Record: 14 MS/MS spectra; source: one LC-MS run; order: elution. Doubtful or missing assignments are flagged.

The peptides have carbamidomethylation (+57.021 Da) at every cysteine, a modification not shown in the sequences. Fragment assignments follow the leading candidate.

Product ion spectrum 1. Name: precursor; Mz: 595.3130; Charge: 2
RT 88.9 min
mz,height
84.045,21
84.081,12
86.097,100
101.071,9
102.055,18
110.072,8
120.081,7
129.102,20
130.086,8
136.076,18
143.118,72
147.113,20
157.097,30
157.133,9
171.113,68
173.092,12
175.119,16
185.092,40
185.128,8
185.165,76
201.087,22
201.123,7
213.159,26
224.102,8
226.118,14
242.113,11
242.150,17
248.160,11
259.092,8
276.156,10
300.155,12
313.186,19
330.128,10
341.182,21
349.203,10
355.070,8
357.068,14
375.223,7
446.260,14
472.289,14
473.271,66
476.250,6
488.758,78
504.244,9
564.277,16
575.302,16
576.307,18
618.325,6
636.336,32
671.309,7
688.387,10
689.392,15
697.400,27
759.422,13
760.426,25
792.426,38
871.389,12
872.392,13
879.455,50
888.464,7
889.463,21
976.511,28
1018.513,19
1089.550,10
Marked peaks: immonium L/I (86.097), a2 (143.118), b2 (171.113), y7 13C (760.426), y8 13C (889.463), immonium E-H2O (84.045), y1-H2O (129.102), y1 (147.113), y5 13C (576.307), immonium E (102.055), y5 (575.302), y6 13C (689.392), y4 (446.260), y7 (759.422), b3 (300.155), immonium K-NH3 (84.081), internal-AEE (330.128), y2 (276.156), y6 (688.387), y1-NH3 (130.086), y8 (888.464), y3 (375.223)
Putative IDs:
1. VAEEAIEAVEK as its M+2 isotope (almost certain)
Modifications: none
Monoisotopic mass: 1186.6081 Da
Intensity explained: 38%
Bonds covered: 9 of 10
Measured neutral mass: 1188.611 Da (M+2 peak)

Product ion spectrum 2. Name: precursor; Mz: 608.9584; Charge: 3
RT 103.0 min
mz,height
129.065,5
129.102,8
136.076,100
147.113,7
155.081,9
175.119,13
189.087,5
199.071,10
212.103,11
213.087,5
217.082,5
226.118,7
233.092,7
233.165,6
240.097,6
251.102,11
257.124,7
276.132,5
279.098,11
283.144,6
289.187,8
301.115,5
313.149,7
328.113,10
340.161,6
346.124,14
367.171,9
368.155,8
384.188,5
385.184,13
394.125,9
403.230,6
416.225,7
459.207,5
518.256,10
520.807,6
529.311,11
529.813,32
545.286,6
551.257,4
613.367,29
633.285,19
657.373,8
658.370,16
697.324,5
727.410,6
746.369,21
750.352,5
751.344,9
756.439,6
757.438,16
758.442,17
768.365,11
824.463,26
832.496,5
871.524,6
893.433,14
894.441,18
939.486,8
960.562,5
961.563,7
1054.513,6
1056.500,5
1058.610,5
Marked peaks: immonium Y (136.076), y7 (746.369), y6 (633.285), y8 13C (894.441), y8 (893.433), b3 (385.184), b7 (768.365), y5 (518.256), b7-NH3 (751.344), b3-H2O (367.171), b3-NH3 (368.155), y3 (289.187), y1-H2O (129.102), b2 (257.124), y1 (147.113), internal-QPS (313.149), b2-NH3 (240.097), internal-NDA (301.115), b6 (697.324), b7-H2O (750.352), y9 (1056.500), internal-PSQA (384.188), b5-H2O (551.257)
Putative IDs:
1. QQQPSQAYFLDNDAAK as its M+1 isotope (almost certain)
Modifications: none
Monoisotopic mass: 1822.8486 Da
Intensity explained: 44%
Bonds covered: 10 of 15
Measured neutral mass: 1823.853 Da (M+1 peak)

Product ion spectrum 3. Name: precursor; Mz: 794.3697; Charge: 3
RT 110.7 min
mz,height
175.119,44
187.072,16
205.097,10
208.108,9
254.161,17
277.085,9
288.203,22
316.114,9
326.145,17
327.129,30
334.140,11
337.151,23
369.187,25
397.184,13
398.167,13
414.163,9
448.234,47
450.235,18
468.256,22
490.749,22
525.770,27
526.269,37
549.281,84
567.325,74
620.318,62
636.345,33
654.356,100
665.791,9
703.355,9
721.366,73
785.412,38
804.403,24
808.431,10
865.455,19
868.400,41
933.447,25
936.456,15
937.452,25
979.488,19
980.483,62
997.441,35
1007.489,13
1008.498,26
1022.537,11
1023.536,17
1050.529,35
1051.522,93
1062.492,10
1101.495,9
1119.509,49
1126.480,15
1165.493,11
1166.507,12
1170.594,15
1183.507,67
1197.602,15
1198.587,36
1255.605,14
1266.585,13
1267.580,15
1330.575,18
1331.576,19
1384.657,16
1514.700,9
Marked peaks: b6 (654.356), b11 (1051.522), y4 (549.281), b5 (567.325), y6 (721.366), y10 (1183.507), y5 (620.318), b10 (980.483), y10-CH4SO (1119.509), y3 (448.234), y1 (175.119), y7 (868.400), b12 (1198.587), y8 (997.441), b6-H2O (636.345), internal-PGGN[Deamidated] (327.129), y8-CH4SO (933.447), b3 (369.187), y7-CH4SO (804.403), b4 (468.256), y2 (288.203), b9 (865.455), y11 13C (1331.576), y11 (1330.575), b2 (254.161), b14 (1384.657), internal-N[Deamidated]A (187.072), y9 (1126.480), y11-CH4SO 13C (1267.580), a12 (1170.594), b13 (1255.605), internal-PGGN[Deamidated]A (398.167), y11-CH4SO (1266.585), y10-H2O (1165.493), internal-N[Deamidated]AF (334.140), y9-CH4SO (1062.492), internal-FG (205.097), b8 (808.431), internal-EM[Oxidation] (277.085), y11 2+ (665.791), y6-H2O (703.355), internal-GEE (316.114)
Putative IDs:
1. RPDVVSPGGN[Deamidated]AFGEEM[Oxidation]TATCLR (almost certain)
Modifications: deamidation on N10 and oxidation on M16
Monoisotopic mass: 2380.0787 Da
Intensity explained: 76%
Bonds covered: 19 of 21
Measured neutral mass: 2380.087 Da

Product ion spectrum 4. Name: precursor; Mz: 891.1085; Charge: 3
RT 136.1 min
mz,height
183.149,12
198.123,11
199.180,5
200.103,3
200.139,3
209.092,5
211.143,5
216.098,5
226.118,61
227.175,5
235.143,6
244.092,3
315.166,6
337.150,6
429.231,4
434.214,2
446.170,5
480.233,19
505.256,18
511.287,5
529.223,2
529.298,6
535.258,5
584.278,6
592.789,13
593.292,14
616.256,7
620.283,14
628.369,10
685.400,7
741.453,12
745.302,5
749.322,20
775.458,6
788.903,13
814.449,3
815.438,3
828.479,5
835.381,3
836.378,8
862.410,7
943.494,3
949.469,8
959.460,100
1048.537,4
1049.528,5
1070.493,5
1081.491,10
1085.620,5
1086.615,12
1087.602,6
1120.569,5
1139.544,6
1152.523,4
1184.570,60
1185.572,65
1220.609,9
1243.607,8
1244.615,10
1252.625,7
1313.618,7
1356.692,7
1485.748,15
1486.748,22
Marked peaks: y8 (959.460), y10 13C (1185.572), internal-PQ (226.118), y10 (1184.570), b14 13C (1486.748), y6 (749.322), y8 2+ (480.233), y4 (505.256), b14 (1485.748), y10 2+ 13C (593.292), y5 (620.283), y10 2+ (592.789), internal-PI-CO (183.149), b7 (741.453), internal-PQ-CO (198.123), b6 (628.369), b12 13C (1244.615), b12 (1243.607), y11 (1313.618), y7 (862.410), b13 (1356.692), y10-NH3 2+ (584.278), b5 (529.298), b3 (315.166), internal-EN-CO (216.098), internal-DACV (446.170), internal-PI (211.143), b8 (828.479), y9-H2O 2+ (535.258), y9-NH3 (1070.493), b5-H2O (511.287), internal-DTIV (429.231), b2 (200.139), b9 (943.494), y14 2+ (835.381), internal-EN (244.092), y3 (434.214)
Putative IDs:
1. AKDTIVLSN[Deamidated]GENIEPQPIEDACVR as its M+2 isotope (more likely than not)
2. AKDTIVLSNGEN[Deamidated]IEPQPIEDACVR as its M+2 isotope (less likely)
Measured neutral mass: 2670.304 Da (M+2 peak)

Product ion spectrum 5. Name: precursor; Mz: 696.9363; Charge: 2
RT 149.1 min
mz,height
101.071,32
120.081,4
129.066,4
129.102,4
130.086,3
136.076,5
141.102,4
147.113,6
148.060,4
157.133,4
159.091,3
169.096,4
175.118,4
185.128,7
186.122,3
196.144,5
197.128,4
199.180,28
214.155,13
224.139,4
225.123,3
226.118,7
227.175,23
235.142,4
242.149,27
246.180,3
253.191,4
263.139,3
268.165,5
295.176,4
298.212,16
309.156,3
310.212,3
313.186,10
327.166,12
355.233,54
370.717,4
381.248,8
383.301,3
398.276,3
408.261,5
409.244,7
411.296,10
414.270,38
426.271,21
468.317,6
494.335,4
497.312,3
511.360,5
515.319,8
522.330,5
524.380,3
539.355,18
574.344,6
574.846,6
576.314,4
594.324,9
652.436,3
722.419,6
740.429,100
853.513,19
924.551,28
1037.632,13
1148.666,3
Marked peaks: y7 (740.429), b3 (355.233), y4 (414.270), immonium Q (101.071), a2 (199.180), y9 (924.551), internal-LQ (242.149), b2 (227.175), internal-LQIA (426.271), y8 (853.513), b5 (539.355), internal-IAI (298.212), y10 (1037.632), internal-LQ-CO (214.155), internal-PQT (327.166), y6-H2O 2+ (313.186), internal-PQTPAV (594.324), y5 (515.319), internal-IA (185.128), internal-PQ (226.118), y11-H2O 2+ 13C (574.846), y11-H2O 2+ (574.344), y7-H2O (722.419), b4 (468.317), y1 (147.113), internal-PAV (268.165), b5-NH3 (522.330), a5 (511.360), internal-IA-CO (157.133), internal-PA-CO (141.102), y1-H2O (129.102), internal-PA (169.096), y7 2+ (370.717), y2 (246.180), y1-NH3 (130.086), y5-H2O (497.312), b6 (652.436), y11-NH3 (1148.666), internal-PQT-H2O (309.156)
Putative IDs:
1. ILQIAIPQTPAVK as its M+1 isotope (almost certain)
Modifications: none
Monoisotopic mass: 1390.8548 Da
Intensity explained: 84%
Bonds covered: 9 of 12
Measured neutral mass: 1391.858 Da (M+1 peak)

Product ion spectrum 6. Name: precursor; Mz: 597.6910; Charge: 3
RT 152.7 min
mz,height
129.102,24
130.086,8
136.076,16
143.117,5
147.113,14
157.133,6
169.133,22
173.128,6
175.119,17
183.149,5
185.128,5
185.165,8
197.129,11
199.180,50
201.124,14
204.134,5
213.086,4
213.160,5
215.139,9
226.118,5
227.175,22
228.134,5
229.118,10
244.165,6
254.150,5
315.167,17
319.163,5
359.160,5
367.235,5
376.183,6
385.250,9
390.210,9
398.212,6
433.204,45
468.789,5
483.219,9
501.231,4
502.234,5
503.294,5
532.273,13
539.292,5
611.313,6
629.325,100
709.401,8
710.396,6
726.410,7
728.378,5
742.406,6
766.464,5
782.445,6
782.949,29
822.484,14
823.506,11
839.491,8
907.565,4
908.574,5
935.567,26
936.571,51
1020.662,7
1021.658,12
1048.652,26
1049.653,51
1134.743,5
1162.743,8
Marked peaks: y7 (629.325), b9 13C (936.571), b10 13C (1049.653), a2 (199.180), y5 (433.204), y16 2+ 13C (782.949), b10 (1048.652), b9 (935.567), y1-H2O (129.102), internal-PV-CO (169.133), b2 (227.175), y7 2+ (315.167), y1 (147.113), b17 2+ (822.484), y6 (532.273), a10 13C (1021.658), internal-PV (197.129), internal-PVGGGD (483.219), y1-NH3 (130.086), a10 (1020.662), y8 (742.406), y16 2+ (782.445), y4 (376.183), internal-AL-CO (157.133), y7-H2O (611.313), y4-NH3 (359.160), internal-PVG (254.150), y3 (319.163), internal-IPVG (367.235), internal-AL (185.128), internal-PD (213.086)
Putative IDs:
1. ILLGRPDVALIPVGGGDK as its M+1 isotope (almost certain)
Modifications: none
Monoisotopic mass: 1789.0462 Da
Intensity explained: 72%
Bonds covered: 9 of 17
Measured neutral mass: 1790.051 Da (M+1 peak)

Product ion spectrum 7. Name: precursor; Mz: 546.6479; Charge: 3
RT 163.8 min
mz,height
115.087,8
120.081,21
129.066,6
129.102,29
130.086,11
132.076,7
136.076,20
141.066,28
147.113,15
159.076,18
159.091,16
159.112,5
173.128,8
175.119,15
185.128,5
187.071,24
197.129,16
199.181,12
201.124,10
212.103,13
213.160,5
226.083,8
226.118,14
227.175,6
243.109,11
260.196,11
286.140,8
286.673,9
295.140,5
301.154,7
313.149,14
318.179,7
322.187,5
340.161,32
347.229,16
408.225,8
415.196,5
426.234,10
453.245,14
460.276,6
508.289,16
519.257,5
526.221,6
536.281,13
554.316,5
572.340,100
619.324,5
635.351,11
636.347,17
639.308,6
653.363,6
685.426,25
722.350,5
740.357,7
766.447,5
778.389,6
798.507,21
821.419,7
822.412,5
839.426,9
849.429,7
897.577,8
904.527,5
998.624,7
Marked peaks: y5 (572.340), internal-PNQ (340.161), y1-H2O (129.102), y6 (685.426), b2 (187.071), y7 (798.507), a2 (159.076), y3 (347.229), y1 (147.113), internal-PQS (313.149), internal-PNQL (453.245), y1-NH3 (130.086), y2 (260.196), internal-LPQS (426.234), y5 2+ (286.673), b8 (839.426), y8 (897.577), b7 (740.357), b8-H2O (821.419), y9 (998.624), b5 (526.221), internal-PNQLTV (653.363), b6 (639.308), b7-H2O (722.350), internal-PQS-H2O (295.140)
Putative IDs:
1. ADPNQLTVILPQSLK as its M+1 isotope (almost certain)
Modifications: none
Monoisotopic mass: 1635.9196 Da
Intensity explained: 52%
Bonds covered: 10 of 14
Measured neutral mass: 1636.922 Da (M+1 peak)

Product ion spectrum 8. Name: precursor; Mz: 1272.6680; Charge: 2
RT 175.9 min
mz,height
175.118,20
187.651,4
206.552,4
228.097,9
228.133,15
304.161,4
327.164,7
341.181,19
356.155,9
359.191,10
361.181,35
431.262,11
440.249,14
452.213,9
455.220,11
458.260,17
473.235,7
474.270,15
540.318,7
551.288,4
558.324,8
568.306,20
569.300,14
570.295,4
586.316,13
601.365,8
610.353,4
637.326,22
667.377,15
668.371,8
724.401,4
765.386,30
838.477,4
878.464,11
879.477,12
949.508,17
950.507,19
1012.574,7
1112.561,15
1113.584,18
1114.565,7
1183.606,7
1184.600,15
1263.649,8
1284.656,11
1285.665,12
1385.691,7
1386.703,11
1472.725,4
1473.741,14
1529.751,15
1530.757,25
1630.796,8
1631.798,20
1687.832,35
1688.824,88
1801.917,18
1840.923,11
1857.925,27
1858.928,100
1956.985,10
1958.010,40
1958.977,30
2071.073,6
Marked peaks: y18 13C (1858.928), y16 13C (1688.824), y3 (361.181), y16 (1687.832), y6 (765.386), y18 (1857.925), y14 13C (1530.757), y5 (637.326), b6-H2O (568.306), y1 (175.118), y15 13C (1631.798), y8 13C (950.507), y8 (949.508), y14 (1529.751), b7-H2O (667.377), y4 (474.270), y9 (1112.561), y10 13C (1184.600), b2 (228.133), y13 13C (1473.741), b6 (586.316), y11 13C (1285.665), y7 (878.464), b5-H2O (455.220), y18-NH3 (1840.923), y12 13C (1386.703), y11 (1284.656), internal-SGTI (359.191), y19 (1956.985), a6 (558.324), y15 (1630.796), y12 (1385.691), b5 (473.235), y10 (1183.606), y22 2+ (1114.565), b8-H2O (724.401), y13 (1472.725), y2 (304.161)
Putative IDs:
1. VQSGTIVGLGTGSTTAYAIQYIGER as its M+2 isotope (almost certain)
Modifications: none
Monoisotopic mass: 2541.3075 Da
Intensity explained: 71%
Bonds covered: 21 of 24
Measured neutral mass: 2543.321 Da (M+2 peak)

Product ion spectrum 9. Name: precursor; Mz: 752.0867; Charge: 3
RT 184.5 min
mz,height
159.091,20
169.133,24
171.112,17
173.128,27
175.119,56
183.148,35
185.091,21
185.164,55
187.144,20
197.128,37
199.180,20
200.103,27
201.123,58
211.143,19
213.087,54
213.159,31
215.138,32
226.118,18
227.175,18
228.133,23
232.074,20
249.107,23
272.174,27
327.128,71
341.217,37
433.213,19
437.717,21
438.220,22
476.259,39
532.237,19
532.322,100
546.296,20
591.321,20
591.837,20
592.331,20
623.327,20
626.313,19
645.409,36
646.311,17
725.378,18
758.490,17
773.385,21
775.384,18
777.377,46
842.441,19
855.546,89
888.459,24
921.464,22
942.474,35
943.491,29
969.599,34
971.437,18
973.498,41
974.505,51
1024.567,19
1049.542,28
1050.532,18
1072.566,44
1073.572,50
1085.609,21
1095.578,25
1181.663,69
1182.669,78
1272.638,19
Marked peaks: y4 (532.322), y7 (855.546), y10 13C (1182.669), internal-PDN (327.128), y10 (1181.663), b2 (201.123), y1 (175.119), b18-H2O 2+ (974.505), b10 13C (1073.572), b7 (777.377), b10 (1072.566), b9 (973.498), y5 (645.409), y8 (969.599), a2 (173.128), b8 2+ 13C (438.220), b8 2+ (437.717), b5 (591.321), y6 (758.490)
Putative IDs:
1. VTFKDGEPVVPDNPIIPFIR as its M+1 isotope (almost certain)
Modifications: none
Monoisotopic mass: 2252.2205 Da
Intensity explained: 46%
Bonds covered: 12 of 19
Measured neutral mass: 2253.238 Da (M+1 peak)

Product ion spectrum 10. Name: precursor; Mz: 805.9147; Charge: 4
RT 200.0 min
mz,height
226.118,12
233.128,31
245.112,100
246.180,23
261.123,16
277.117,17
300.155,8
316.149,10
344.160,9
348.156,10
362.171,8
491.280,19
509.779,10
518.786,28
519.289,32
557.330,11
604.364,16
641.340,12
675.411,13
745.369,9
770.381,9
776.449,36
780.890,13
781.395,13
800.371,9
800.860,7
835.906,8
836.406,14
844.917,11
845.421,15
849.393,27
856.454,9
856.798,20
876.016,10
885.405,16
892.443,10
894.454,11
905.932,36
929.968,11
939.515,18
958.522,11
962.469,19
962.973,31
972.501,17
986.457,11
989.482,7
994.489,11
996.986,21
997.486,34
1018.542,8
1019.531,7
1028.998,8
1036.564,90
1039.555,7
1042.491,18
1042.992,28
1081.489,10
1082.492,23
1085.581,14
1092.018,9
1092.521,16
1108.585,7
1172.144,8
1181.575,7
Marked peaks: y10 (1036.564), y8 (776.449), b16 2+ (905.932), y10 2+ 13C (519.289), b17 2+ 13C (962.973), y10 2+ (518.786), b18 2+ 13C (1042.992), b15 2+ (849.393), b17 2+ (962.469), y5 (491.280), y9 (939.515), b18 2+ (1042.491), b8 (885.405), b19 2+ 13C (1092.521), y6 (604.364), y7 (675.411), b6 (641.340), b9 (986.457), y10-H2O 2+ (509.779), b19 2+ (1092.018), internal-PYT-H2O (344.160), b7 (770.381), y10-H2O (1018.542), internal-PYT (362.171), y10-NH3 (1019.531)
Putative IDs:
1. GFVSHLEDTPDERDVILCVPYTALGSLSK as its M+2 isotope (highly likely)
Modifications: only the fixed ones
Monoisotopic mass: 3217.5965 Da
Intensity explained: 47%
Bonds covered: 14 of 28
Measured neutral mass: 3219.630 Da (M+2 peak)

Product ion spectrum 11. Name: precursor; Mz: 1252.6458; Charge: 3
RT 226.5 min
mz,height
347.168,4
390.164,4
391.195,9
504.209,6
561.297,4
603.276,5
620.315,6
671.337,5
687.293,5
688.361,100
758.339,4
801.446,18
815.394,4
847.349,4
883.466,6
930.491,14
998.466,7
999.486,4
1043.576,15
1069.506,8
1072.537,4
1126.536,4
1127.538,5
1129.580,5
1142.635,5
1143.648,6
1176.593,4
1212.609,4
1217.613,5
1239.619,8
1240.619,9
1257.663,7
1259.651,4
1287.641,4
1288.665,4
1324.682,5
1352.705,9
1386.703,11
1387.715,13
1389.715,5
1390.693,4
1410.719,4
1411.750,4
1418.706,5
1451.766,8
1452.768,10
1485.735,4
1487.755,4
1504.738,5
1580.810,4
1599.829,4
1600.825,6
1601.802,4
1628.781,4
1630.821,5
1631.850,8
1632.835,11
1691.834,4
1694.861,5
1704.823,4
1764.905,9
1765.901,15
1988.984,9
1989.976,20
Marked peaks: y6 (688.361), y17 13C (1989.976), y7 (801.446), y9 (1043.576), b16 (1765.901), y8 (930.491), y12 13C (1387.715), y12 (1386.703), b13 13C (1452.768), b11 13C (1240.619), b12 (1352.705), y3 (391.195), y17 (1988.984), b13 (1451.766), b11 (1239.619), b9 (1069.506), y11 (1257.663), b8 (998.466), b16 2+ (883.466), y10 13C (1143.648), b11 2+ (620.315), b5 (687.293), b10 13C (1127.538), y10 (1142.635), b15 (1694.861), y6-NH3 (671.337), b14 (1580.810), b10 (1126.536)
Putative IDs:
1. YRGM[Oxidation]YPTLAGLIVQ[Deamidated]NAPYDKVEDVLEIPSLSER as its M+2 isotope (about even)
2. YRGM[Oxidation]YPTLAGLIVQN[Deamidated]APYDKVEDVLEIPSLSER as its M+2 isotope (less likely)
3. YRGM[Oxidation]YPTLAGLIVQNAPYDKVEDVLEIPSLSER as its M+3 isotope (less likely)
Measured neutral mass: 3754.916 Da (M+2 peak)

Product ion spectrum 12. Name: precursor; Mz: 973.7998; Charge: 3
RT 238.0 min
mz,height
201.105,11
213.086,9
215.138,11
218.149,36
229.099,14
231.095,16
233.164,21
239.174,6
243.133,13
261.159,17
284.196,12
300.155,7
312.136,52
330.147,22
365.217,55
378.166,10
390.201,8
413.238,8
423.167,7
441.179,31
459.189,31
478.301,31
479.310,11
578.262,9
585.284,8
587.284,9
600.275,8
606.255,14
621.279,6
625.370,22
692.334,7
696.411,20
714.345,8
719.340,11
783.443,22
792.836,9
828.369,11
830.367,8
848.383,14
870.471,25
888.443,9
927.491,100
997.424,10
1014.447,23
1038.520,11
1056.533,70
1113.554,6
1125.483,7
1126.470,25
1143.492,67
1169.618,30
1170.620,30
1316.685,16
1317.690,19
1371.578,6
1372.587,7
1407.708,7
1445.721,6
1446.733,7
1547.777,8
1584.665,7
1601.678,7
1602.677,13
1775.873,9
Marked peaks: y9 (927.491), y10 (1056.533), b10 (1143.492), y3 (365.217), internal-PMT-H2O (312.136), y2 (218.149), internal-EPMT (459.189), y4 (478.301), y11 13C (1170.620), y11 (1169.618), y8 (870.471), b10-NH3 (1126.470), b9 (1014.447), y5 (625.370), y7 (783.443), internal-PMT (330.147), internal-FL-CO (233.164), y6 (696.411), y12 13C (1317.690), internal-FL (261.159), y12 (1316.685), internal-TE (231.095), internal-PM (229.099), internal-PMTEF (606.255), b14 13C (1602.677), internal-LE (243.133), b3 (284.196), b8 (828.369), internal-PM-CO (201.105), internal-LE-CO (215.138), y10-H2O (1038.520), internal-PMTEFL (719.340), b9-NH3 (997.424), internal-TEF (378.166), internal-TE-H2O (213.086), internal-EFL (390.201), b4 (413.238), b6 (585.284), b12 13C (1372.587), b10-H2O (1125.483), internal-AVE (300.155), y13 13C (1446.733), b14 (1601.678), b14-NH3 (1584.665), y13 (1445.721), b12 (1371.578)
Putative IDs:
1. IAVEGDENWEPMTEFLEGSSAFLFAK as its M+2 isotope (almost certain)
Modifications: none
Monoisotopic mass: 2916.3528 Da
Intensity explained: 85%
Bonds covered: 19 of 25
Measured neutral mass: 2918.378 Da (M+2 peak)

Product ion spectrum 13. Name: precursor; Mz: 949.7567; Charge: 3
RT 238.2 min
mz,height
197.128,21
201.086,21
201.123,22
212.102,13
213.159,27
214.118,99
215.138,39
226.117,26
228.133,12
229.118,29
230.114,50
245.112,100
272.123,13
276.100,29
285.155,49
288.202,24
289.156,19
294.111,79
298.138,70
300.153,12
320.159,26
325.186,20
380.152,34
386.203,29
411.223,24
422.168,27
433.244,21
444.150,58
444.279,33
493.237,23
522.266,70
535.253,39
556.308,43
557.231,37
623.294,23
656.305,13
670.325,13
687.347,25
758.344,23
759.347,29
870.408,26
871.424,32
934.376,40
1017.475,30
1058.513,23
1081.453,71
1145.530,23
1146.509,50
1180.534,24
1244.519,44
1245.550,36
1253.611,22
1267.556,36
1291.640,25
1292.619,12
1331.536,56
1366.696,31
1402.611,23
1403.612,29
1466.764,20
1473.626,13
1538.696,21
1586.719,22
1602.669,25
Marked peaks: b2 (214.118), y2 (294.111), y9 (1081.453), y11 (1331.536), b12 (1146.509), y2-CH4SO (230.114), b3 (285.155), y10 (1244.519), b6 (556.308), y5 (535.253), y11-CH4SO (1267.556), b4 (386.203), y12 13C (1403.612), y2-H2O (276.100), y4 (422.168), b7 (687.347), y14 (1602.669), y12 (1402.611), internal-YVIG (433.244), b7-NH3 (670.325), y13 (1473.626), internal-EAA (272.123), internal-AVE (300.153)
Putative IDs:
1. NVATGLMSADDAVEAASYFDYVIGAM[Oxidation]Q and a sodium ion in place of a proton (+21.982 Da), position not fixed by the fragments (highly likely)
Measured neutral mass: 2846.248 Da

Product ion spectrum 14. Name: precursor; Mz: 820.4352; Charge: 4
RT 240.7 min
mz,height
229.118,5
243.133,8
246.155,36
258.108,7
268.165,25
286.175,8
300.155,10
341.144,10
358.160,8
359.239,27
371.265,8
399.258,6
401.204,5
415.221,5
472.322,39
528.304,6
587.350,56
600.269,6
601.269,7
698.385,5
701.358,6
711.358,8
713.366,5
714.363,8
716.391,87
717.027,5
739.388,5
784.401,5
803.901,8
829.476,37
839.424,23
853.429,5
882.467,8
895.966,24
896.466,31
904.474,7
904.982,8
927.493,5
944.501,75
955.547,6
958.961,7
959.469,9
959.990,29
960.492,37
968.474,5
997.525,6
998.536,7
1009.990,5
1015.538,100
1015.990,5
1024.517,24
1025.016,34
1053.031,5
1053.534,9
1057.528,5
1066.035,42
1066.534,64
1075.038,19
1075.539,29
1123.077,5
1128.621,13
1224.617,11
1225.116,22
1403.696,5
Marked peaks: y9 (1015.538), y6 (716.391), y8 (944.501), b19-NH3 2+ (1066.534), y5 (587.350), b19-H2O 2+ (1066.035), y4 (472.322), y17-NH3 2+ (960.492), y7 (829.476), y2 (246.155), y18-NH3 2+ (1025.016), b16 2+ 13C (896.466), b19 2+ 13C (1075.539), b17 2+ (959.990), y3 (359.239), b3-H2O (268.165), b18 2+ (1024.517), b16 2+ (895.966), b15 2+ (839.424), b22 2+ 13C (1225.116), b19 2+ (1075.038), y10 (1128.621), b22 2+ (1224.617), internal-IAD (300.155), internal-DLE (358.160), b3 (286.175), b7 (714.363), b14 2+ (803.901), internal-LE (243.133), a4 (371.265), internal-QE (258.108), y9-H2O 13C (998.536), b4 (399.258), b5 (528.304), y9-H2O (997.525), b9 (955.547), b13 2+ (739.388), b18-NH3 2+ (1015.990), y6-H2O (698.385), b20-NH3 2+ (1123.077), b19 3+ (717.027), internal-TIAD (401.204), internal-DL (229.118)
Putative IDs:
1. LTALEADKIQQEHEALQETIADLEDILAR as its M+2 isotope (almost certain)
Modifications: none
Monoisotopic mass: 3275.6885 Da
Intensity explained: 88%
Bonds covered: 20 of 28
Measured neutral mass: 3277.712 Da (M+2 peak)

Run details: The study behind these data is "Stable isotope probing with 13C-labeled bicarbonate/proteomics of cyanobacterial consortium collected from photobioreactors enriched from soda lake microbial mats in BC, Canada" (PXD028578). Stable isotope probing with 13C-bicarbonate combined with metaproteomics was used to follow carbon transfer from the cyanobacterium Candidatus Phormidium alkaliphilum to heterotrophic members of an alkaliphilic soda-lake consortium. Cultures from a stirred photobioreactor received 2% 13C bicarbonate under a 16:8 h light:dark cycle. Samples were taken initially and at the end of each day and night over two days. Sample details: organism: cyanobacterial consortium (Candidatus Phormidium alkaliphilum with heterotrophic bacteria); material: cell pellet; treatment: 13C-bicarbonate (2% 13C); setting: stirred photobioreactor, 16:8 h light:dark. Digest: trypsin. Instrument used: Q Exactive. Fragmentation used: HCD.